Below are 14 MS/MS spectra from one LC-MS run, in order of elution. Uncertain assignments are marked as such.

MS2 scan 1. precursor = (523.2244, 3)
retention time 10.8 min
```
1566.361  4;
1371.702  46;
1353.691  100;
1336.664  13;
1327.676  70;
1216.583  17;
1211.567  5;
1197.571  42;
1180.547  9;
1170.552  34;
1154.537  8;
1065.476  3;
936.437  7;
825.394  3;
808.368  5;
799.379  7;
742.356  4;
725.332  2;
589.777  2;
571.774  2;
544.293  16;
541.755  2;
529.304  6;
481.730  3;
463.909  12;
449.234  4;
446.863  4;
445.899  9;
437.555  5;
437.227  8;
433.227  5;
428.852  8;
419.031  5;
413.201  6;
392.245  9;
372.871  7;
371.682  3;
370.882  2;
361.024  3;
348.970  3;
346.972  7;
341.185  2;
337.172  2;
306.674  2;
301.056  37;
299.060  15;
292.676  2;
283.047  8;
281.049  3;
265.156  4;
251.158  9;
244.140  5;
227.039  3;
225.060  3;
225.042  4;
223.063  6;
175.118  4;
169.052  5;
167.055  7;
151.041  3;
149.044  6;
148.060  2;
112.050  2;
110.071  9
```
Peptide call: [TMTpro]-SHT[Phospho]SEGSRS[Phospho]R
Est. probability: 65%
Could also be: [TMTpro]-SHT[Phospho]SEGS[Phospho]RSR, 15%; [TMTpro]-SHTS[Phospho]EGSRS[Phospho]R, 5%
The peaks do not settle the modification site.
Measured neutral mass: 1566.651 Da
Annotation for the leading candidate: 544.29 [y5-H3PO4] | 110.07 [immonium H] | 392.25 [b1] | 529.30 [b2] | 244.14 [y2-H3PO4] | 265.16 [b2++] | 175.12 [y1] | 306.67 [b3-H3PO4++] | 337.17 [y6-H3PO4++]

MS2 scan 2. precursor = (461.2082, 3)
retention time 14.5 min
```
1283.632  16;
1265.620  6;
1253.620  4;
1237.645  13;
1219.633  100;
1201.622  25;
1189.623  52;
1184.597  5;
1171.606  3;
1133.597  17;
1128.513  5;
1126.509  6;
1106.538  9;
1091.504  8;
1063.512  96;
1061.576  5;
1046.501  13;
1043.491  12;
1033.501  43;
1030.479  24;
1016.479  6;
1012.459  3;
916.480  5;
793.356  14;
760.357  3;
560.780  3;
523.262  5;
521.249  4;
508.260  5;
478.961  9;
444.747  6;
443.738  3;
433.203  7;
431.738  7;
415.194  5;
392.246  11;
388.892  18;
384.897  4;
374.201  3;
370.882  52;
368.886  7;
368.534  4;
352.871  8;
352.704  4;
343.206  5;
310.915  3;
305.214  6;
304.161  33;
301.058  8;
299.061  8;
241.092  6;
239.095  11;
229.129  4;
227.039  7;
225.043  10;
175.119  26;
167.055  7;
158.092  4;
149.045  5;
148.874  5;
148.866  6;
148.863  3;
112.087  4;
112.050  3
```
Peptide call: [TMTpro]-SS[Phospho]SRM[Oxidation]EER
Est. probability: 45%
Could also be: [TMTpro]-SSS[Phospho]RM[Oxidation]EER, 40%
The peaks do not settle the modification site.
Measured neutral mass: 1380.603 Da
Annotation for the leading candidate: 304.16 [y2] | 175.12 [y1] | 392.25 [b1] | 433.20 [y3] | 305.21 [cleaved tag] | 415.19 [y3-H2O] | 112.09 [immonium R-NH3] | 158.09 [y1-NH3] | 352.70 [b4-H3PO4++]

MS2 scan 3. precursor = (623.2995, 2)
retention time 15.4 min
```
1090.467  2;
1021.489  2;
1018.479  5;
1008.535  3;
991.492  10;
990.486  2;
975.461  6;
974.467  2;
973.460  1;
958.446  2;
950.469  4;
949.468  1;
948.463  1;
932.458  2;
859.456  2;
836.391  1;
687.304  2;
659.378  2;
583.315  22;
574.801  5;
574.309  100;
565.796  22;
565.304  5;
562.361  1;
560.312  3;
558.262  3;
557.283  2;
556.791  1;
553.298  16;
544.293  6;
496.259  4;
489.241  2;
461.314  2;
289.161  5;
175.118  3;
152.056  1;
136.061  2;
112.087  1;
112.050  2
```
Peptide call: [TMTpro]-RES[Phospho]AEGGR
Est. probability: 99%
Molecular formula: C40[13C]7H82N15[15N]2O20P
Precursor mass error: +0.7 ppm
Measured neutral mass: 1244.584 Da
Annotation: 574.31 [prec-H3PO4++] | 289.16 [y3] | 558.26 [y6-H3PO4] | 175.12 [y1] | 687.30 [y7-H3PO4] | 489.24 [y5] | 859.46 [b5-H3PO4] | 659.38 [b3-H3PO4] | 461.31 [b1] | 562.36 [a2] | 112.09 [immonium R-NH3]

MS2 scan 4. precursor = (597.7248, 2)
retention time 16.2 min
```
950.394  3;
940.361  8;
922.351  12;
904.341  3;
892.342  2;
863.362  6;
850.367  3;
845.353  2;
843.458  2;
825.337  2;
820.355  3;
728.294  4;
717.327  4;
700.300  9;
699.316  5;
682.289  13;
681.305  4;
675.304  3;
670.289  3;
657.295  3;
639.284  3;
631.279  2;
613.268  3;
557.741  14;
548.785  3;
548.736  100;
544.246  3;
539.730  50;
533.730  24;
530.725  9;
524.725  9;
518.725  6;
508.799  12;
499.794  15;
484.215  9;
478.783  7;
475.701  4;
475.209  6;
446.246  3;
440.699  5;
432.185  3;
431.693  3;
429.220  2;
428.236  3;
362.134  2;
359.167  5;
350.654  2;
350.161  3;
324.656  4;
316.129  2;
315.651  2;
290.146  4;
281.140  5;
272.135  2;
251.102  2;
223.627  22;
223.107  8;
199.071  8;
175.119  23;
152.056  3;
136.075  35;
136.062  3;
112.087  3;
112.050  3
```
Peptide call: [Acetyl]-SSYS[Phospho]SDRDR
Est. probability: 85%
Could also be: [Acetyl]-SSYSS[Phospho]DRDR, 10%
The peaks do not settle the modification site.
Molecular formula: C43H68N15O23P
Precursor mass error: +0.0 ppm
Measured neutral mass: 1193.435 Da
Annotation for the leading candidate: 548.74 [prec-H3PO4++] | 136.08 [immonium Y] | 175.12 [y1] | 922.35 [b8-H3PO4] | 484.22 [y8-H3PO4++] | 223.11 [internal-SY-CO] | 199.07 [b2-H2O] | 440.70 [y7-H3PO4++] | 359.17 [y6-H3PO4++] | 281.14 [y4++] | 290.15 [y2] | 324.66 [y5++] | 717.33 [y6-H3PO4] | 428.24 [y3-H2O] | 544.25 [y4-NH3] | 112.09 [immonium R-NH3] | 446.25 [y3] | 272.14 [y2-H2O] | 429.22 [y3-NH3] | 251.10 [internal-SY] | 631.28 [y5-NH3] | 315.65 [y5-H2O++] | 362.13 [b3-H2O]

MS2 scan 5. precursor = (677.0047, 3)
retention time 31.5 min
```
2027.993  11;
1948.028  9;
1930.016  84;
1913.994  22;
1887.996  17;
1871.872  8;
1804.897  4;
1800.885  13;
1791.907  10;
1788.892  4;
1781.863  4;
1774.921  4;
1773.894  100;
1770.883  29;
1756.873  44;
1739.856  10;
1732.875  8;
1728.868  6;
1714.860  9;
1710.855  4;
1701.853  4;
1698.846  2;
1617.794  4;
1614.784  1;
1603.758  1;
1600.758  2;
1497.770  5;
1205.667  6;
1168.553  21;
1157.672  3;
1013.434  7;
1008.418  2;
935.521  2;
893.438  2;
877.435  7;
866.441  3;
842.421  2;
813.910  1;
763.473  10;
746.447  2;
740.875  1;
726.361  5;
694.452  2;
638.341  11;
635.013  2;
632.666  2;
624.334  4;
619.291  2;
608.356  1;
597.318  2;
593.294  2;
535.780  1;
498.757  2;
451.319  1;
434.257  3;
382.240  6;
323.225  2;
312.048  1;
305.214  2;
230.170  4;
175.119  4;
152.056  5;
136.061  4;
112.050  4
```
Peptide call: [TMTpro]-EYEGGRGDS[Phospho]SK[TMTpro]R
Est. probability: 90%
Molecular formula: C69[13C]14H136N21[15N]4O31P
Precursor mass error: -0.0 ppm
Measured neutral mass: 2027.992 Da
Annotation: 1168.55 [b8] | 763.47 [y4-H3PO4] | 382.24 [y4-H3PO4++] | 1205.67 [y9-H3PO4] | 726.36 [b3] | 1497.77 [y11-H3PO4] | 175.12 [y1] | 434.26 [b1] | 694.45 [y3] | 305.21 [cleaved tag] | 498.76 [b6++] | 597.32 [b2] | 935.52 [y6-H3PO4] | 619.29 [b9-H3PO4++]

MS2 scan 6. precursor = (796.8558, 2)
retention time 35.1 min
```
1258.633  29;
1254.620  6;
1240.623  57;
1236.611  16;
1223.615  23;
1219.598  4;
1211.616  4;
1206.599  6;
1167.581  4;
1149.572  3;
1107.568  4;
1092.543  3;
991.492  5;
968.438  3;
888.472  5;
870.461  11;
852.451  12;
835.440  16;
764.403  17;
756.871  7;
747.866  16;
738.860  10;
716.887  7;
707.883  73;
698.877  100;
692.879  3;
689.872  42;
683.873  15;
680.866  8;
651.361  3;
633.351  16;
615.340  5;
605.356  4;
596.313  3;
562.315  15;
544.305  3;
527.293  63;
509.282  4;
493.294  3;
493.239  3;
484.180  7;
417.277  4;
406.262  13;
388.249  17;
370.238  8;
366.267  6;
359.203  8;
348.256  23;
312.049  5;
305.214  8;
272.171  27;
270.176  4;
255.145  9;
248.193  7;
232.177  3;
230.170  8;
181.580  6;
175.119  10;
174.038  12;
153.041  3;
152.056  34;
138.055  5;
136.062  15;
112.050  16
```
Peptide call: [TMTpro]-TSS[Phospho]APAS[Phospho]PASPR
Est. probability: 98%
Molecular formula: C54[13C]7H104N16[15N]2O27P2
Precursor mass error: +0.1 ppm
Measured neutral mass: 1591.697 Da
Annotation: 527.29 [y5] | 272.17 [y2] | 764.40 [y8-H3PO4] | 835.44 [y9-H3PO4] | 633.35 [b4-H3PO4] | 747.87 [prec-H3PO4++] | 562.32 [b3-H3PO4] | 406.26 [b1] | 175.12 [y1] | 255.15 [y2-NH3] | 359.20 [y3] | 305.21 [cleaved tag] | 509.28 [y5-H2O] | 493.29 [b2] | 596.31 [y6-H3PO4] | 968.44 [b7-H3PO4]

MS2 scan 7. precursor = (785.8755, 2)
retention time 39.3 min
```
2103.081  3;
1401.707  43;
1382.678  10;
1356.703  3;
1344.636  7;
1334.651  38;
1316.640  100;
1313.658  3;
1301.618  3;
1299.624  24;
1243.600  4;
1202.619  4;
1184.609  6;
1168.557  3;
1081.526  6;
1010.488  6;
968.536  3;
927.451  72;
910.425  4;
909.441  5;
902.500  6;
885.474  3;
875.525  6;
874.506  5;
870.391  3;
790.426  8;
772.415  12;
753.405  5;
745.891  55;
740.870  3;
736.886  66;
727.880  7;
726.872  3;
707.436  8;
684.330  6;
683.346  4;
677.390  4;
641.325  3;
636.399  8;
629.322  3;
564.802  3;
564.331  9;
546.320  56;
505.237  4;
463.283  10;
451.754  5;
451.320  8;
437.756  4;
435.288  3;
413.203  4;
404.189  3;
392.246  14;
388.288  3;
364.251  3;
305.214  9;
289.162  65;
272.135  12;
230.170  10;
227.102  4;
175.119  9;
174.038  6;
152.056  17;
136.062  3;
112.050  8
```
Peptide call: [TMTpro]-SAT[Phospho]PEPVTDNR
Est. probability: 99%
Molecular formula: C56[13C]7H105N16[15N]2O26P
Precursor mass error: +0.2 ppm
Measured neutral mass: 1569.736 Da
Annotation: 927.45 [y8] | 736.89 [prec-H3PO4++] | 289.16 [y2] | 546.32 [b3-H3PO4] | 392.25 [b1] | 772.42 [b5-H3PO4] | 272.14 [y2-NH3] | 463.28 [b2] | 175.12 [y1] | 305.21 [cleaved tag] | 1184.61 [b9-H3PO4] | 684.33 [y6-NH3] | 1010.49 [y9-H3PO4] | 1081.53 [y10-H3PO4] | 909.44 [y8-H2O] | 505.24 [y4] | 683.35 [y6-H2O] | 227.10 [internal-PE] | 910.43 [y8-NH3] | 413.20 [internal-PVTD] | 870.39 [b5] | 404.19 [y3] | 435.29 [a2] | 364.25 [a1] | 968.54 [b7-H3PO4]

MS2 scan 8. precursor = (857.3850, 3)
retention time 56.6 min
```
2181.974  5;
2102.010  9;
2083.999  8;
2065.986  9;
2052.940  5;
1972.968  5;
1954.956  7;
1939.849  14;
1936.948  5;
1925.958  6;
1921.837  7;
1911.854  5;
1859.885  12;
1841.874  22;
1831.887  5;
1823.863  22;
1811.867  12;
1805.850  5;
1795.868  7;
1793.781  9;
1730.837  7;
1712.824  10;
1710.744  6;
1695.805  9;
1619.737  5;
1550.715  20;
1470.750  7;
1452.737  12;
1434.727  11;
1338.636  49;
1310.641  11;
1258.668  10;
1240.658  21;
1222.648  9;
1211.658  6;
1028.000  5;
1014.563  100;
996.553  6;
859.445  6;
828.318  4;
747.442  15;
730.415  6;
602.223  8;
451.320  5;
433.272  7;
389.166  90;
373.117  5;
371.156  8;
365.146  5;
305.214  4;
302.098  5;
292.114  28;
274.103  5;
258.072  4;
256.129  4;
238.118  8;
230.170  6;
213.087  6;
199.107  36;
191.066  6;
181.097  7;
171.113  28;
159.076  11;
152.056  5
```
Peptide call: [TMTpro]-QSARPST[Phospho]PEPDC[Carbamidomethyl]TQLEPTGD
Est. probability: 70%
Could also be: [TMTpro]-QSARPS[Phospho]TPEPDC[Carbamidomethyl]TQLEPTGD, 30%
The peaks do not settle the modification site.
Measured neutral mass: 2569.133 Da
Annotation for the leading candidate: 1014.56 [b7-H3PO4] | 389.17 [y4] | 1338.64 [b9] | 199.11 [internal-PT] | 171.11 [internal-PT-CO] | 292.11 [y3] | 1841.87 [b14-H3PO4] | 1240.66 [b9-H3PO4] | 1550.72 [b11] | 747.44 [b4] | 1939.85 [b14] | 1452.74 [b11-H3PO4] | 1310.64 [a9] | 159.08 [internal-SA] | 1793.78 [b13-H2O] | 238.12 [internal-PTG-H2O] | 371.16 [y4-H2O] | 602.22 [internal-PDC[Carbamidomethyl]TQ] | 2084.00 [b16-H3PO4] | 1921.84 [b14-H2O] | 433.27 [b1] | 1954.96 [b15-H3PO4] | 181.10 [internal-PT-H2O] | 191.07 [y2] | 1710.74 [b12] | 730.42 [b4-NH3] | 213.09 [internal-PD] | 1911.85 [a14] | 373.12 [internal-PDC[Carbamidomethyl]] | 2181.97 [b16] | 2052.94 [b15] | 274.10 [y3-H2O] | 305.21 [cleaved tag] | 256.13 [internal-PTG]

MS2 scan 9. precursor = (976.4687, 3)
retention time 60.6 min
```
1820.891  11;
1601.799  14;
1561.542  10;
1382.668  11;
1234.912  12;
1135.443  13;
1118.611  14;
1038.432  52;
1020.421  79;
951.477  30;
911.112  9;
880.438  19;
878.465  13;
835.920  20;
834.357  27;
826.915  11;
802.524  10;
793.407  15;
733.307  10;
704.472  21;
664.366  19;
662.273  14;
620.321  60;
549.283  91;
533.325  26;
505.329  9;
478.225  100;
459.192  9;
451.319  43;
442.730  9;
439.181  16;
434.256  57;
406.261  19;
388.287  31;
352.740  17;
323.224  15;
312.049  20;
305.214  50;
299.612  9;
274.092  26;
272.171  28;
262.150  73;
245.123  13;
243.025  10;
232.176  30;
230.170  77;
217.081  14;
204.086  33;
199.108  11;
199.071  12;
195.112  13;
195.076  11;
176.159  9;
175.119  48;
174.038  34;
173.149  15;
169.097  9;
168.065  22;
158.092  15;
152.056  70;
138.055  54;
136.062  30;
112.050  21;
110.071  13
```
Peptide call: [TMTpro]-EVMESAVGTSSGSGQSEES[Phospho]PRK[TMTpro]
Est. probability: 85%
Molecular formula: C104[13C]14H198N29[15N]4O48PS
Precursor mass error: -1.2 ppm
Measured neutral mass: 2926.384 Da
Annotation: 434.26 [b1] | 305.21 [cleaved tag] | 451.32 [y1] | 951.48 [b6] | 533.33 [b2] | 704.47 [y3] | 880.44 [b5] | 664.37 [b3] | 406.26 [a1] | 352.74 [y3++] | 793.41 [b4] | 1118.61 [y7-H3PO4] | 1382.67 [b11] | 505.33 [a2]

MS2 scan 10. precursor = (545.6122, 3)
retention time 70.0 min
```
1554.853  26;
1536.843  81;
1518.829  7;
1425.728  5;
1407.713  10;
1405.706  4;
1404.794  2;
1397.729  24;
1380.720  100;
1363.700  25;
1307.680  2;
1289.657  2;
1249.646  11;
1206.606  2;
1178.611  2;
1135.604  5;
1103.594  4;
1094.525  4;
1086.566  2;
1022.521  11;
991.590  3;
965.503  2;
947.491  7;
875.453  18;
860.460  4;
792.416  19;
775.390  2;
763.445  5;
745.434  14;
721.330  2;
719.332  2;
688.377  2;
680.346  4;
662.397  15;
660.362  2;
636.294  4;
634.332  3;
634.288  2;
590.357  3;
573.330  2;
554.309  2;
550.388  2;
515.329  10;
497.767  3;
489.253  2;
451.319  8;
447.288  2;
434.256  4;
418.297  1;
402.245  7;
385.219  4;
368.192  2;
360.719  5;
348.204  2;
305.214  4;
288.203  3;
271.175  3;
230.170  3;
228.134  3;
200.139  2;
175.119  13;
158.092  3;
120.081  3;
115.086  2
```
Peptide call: [TMTpro]-ERSDT[Phospho]FINLR
Est. probability: 99%
Molecular formula: C61[13C]7H113N18[15N]2O24P
Precursor mass error: -0.1 ppm
Measured neutral mass: 1633.815 Da
Annotation: 792.42 [b4] | 875.45 [b5-H3PO4] | 662.40 [y5] | 745.43 [y6-H3PO4] | 175.12 [y1] | 1249.65 [b8-H3PO4] | 1022.52 [b6-H3PO4] | 515.33 [y4] | 947.49 [y8-H3PO4] | 402.25 [y3] | 1135.60 [b7-H3PO4] | 1103.59 [y9-H3PO4] | 434.26 [b1] | 305.21 [cleaved tag] | 860.46 [y7-H3PO4] | 385.22 [y3-NH3] | 120.08 [immonium F] | 590.36 [b2] | 271.18 [y2-NH3] | 288.20 [y2] | 158.09 [y1-NH3] | 573.33 [b2-NH3] | 775.39 [b4-NH3] | 660.36 [b3-NH3]

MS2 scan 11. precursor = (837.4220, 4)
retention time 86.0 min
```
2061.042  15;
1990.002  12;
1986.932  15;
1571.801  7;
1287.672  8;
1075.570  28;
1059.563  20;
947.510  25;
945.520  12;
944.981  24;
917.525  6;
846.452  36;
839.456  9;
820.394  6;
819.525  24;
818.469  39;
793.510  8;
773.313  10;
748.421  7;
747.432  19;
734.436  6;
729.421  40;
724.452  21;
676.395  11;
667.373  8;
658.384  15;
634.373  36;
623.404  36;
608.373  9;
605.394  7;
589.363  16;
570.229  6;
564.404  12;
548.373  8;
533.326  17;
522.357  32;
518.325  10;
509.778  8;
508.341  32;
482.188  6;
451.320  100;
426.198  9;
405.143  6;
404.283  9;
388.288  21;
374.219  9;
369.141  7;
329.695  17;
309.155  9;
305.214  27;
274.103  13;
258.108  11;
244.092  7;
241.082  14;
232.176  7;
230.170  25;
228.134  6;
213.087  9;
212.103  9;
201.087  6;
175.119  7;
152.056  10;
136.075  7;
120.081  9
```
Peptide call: [TMTpro]-AAAASAAEAGIATPGTEGERDS[Phospho]DDALLK[TMTpro]
Est. probability: 45%
Could also be: [TMTpro]-AAAASAAEAGIATPGT[Phospho]EGERDSDDALLK[TMTpro], 35%; [TMTpro]-AAAASAAEAGIAT[Phospho]PGTEGERDSDDALLK[TMTpro], 10%
The peaks do not settle the modification site.
Measured neutral mass: 3345.659 Da
Annotation for the leading candidate: 451.32 [y1] | 729.42 [b6-H2O] | 818.47 [b7] | 1075.57 [b10] | 305.21 [cleaved tag] | 947.51 [b8] | 944.98 [y15-H3PO4++] | 747.43 [b6] | 589.36 [b4] | 2061.04 [y17-H3PO4] | 1986.93 [y15] | 658.38 [b5-H2O] | 1990.00 [y16-H3PO4] | 564.40 [y2] | 676.40 [b5] | 258.11 [internal-EAG] | 518.33 [b3]

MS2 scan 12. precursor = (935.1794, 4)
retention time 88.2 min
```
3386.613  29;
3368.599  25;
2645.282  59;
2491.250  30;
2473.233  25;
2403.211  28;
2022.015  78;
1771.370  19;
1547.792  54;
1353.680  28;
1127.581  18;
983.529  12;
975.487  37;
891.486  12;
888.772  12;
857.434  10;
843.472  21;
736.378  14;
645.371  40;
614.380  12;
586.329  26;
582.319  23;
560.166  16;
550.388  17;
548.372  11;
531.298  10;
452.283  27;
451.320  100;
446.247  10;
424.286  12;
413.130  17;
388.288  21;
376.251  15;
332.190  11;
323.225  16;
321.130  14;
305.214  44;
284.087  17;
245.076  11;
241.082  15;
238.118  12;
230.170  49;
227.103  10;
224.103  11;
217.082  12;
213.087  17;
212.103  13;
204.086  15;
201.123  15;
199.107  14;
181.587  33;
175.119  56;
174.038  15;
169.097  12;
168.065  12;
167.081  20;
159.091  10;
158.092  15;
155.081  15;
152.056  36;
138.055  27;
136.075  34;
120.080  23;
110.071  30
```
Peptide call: [TMTpro]-GGYLS[Phospho]DGDSPERPGGPPS[Phospho]PTAFRPYEVGPSAR
Est. probability: 75%
Could also be: [TMTpro]-GGYLSDGDS[Phospho]PERPGGPPS[Phospho]PTAFRPYEVGPSAR, 10%
The peaks do not settle the modification site.
Measured neutral mass: 3736.688 Da
Annotation for the leading candidate: 2022.02 [y20-H3PO4] | 175.12 [y1] | 1547.79 [y14] | 305.21 [cleaved tag] | 975.49 [y9] | 136.08 [immonium Y] | 2491.25 [y24-H3PO4] | 586.33 [y6] | 582.32 [b3] | 120.08 [immonium F] | 158.09 [y1-NH3] | 212.10 [internal-PGG] | 857.43 [y16-H3PO4++]

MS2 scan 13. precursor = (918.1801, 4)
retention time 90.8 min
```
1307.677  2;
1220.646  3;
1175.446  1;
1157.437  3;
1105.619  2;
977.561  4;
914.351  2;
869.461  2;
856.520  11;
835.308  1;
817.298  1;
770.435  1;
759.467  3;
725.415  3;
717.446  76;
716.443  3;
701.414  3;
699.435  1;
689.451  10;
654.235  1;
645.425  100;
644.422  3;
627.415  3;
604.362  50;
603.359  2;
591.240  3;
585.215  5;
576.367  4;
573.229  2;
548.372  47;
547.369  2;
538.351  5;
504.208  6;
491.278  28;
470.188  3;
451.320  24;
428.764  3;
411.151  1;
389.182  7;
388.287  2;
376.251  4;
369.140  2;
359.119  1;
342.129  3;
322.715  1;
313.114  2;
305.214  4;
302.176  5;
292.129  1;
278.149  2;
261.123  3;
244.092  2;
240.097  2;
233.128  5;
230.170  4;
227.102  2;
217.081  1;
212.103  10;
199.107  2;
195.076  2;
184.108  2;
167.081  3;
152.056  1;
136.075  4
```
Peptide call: [TMTpro]-ADLIPYQDSPEDQDYSSTSSET[Phospho]PNPPK[TMTpro]
Est. probability: 30%
Could also be: [TMTpro]-ADLIPYQDSPEDQDYSSTSS[Phospho]ETPNPPK[TMTpro], 15%; [TMTpro]-ADLIPYQDSPEDQDYSS[Phospho]TSSETPNPPK[TMTpro], 15%; [TMTpro]-ADLIPYQDSPEDQDYSSTS[Phospho]SETPNPPK[TMTpro], 10%
The peaks do not settle the modification site.
Measured neutral mass: 3668.691 Da
Annotation for the leading candidate: 645.43 [y3] | 717.45 [b4] | 604.36 [b3] | 548.37 [y2] | 491.28 [b2] | 451.32 [y1] | 856.52 [y5] | 212.10 [internal-PN] | 689.45 [a4] | 389.18 [internal-PYQ] | 504.21 [internal-PYQD] | 585.22 [internal-PEDQD] | 233.13 [internal-PY-CO] | 576.37 [a3] | 376.25 [b1] | 305.21 [cleaved tag] | 977.56 [b6] | 136.08 [immonium Y] | 428.76 [y5++] | 261.12 [internal-PY] | 759.47 [y4] | 342.13 [internal-PED] | 470.19 [internal-PEDQ] | 591.24 [internal-PYQDS] | 627.42 [y3-H2O] | 1220.65 [b8] | 227.10 [internal-PE] | 1307.68 [b9] | 1105.62 [b7] | 244.09 [internal-QD] | 184.11 [internal-PN-CO] | 199.11 [internal-PE-CO] | 292.13 [internal-YQ] | 359.12 [internal-DQD] | 217.08 [internal-SE] | 699.44 [b4-H2O]

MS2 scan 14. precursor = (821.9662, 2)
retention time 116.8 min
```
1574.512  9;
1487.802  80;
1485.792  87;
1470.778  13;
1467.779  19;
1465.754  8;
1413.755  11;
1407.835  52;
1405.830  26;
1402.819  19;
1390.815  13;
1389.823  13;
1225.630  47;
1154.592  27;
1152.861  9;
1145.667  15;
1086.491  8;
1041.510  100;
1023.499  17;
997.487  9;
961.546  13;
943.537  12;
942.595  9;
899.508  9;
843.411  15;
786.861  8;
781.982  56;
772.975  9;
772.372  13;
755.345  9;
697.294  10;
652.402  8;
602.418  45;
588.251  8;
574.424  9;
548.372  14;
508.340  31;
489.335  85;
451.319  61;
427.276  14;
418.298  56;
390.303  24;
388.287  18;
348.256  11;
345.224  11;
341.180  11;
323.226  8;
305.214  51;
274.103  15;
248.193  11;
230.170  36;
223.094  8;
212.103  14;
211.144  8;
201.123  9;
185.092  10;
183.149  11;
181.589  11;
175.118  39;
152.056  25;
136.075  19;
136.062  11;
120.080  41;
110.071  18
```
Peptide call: [TMTpro]-LALPTAALY[Phospho]GLR
Est. probability: 99%
Molecular formula: C67[13C]7H125N16[15N]2O21P
Precursor mass error: -0.1 ppm
Measured neutral mass: 1641.918 Da
Annotation: 1041.51 [y9] | 489.34 [b2] | 418.30 [b1] | 305.21 [cleaved tag] | 1225.63 [y11] | 602.42 [b3] | 175.12 [y1] | 1154.59 [y10] | 390.30 [a1] | 136.08 [immonium Y] | 1023.50 [y9-H2O] | 843.41 [y7] | 772.37 [y6] | 341.18 [internal-PTAA] | 345.22 [y3] | 697.29 [internal-PTAALY[Phospho]] | 574.42 [a3] | 755.35 [y6-NH3] | 772.98 [prec-H3PO4++] | 942.60 [b7] | 588.25 [y4]

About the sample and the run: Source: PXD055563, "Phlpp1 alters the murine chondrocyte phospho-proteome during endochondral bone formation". Sample: Mus musculus. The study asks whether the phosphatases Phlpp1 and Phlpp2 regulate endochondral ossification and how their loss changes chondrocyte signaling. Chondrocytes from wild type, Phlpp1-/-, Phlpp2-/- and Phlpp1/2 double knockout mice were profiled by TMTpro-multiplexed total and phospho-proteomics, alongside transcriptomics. Recorded for this sample: material: chondrocytes; extract: phosphopeptide enriched (Fe-NTA); fraction: 02. enzyme=trypsin. Spectra were acquired on Orbitrap Fusion Lumos.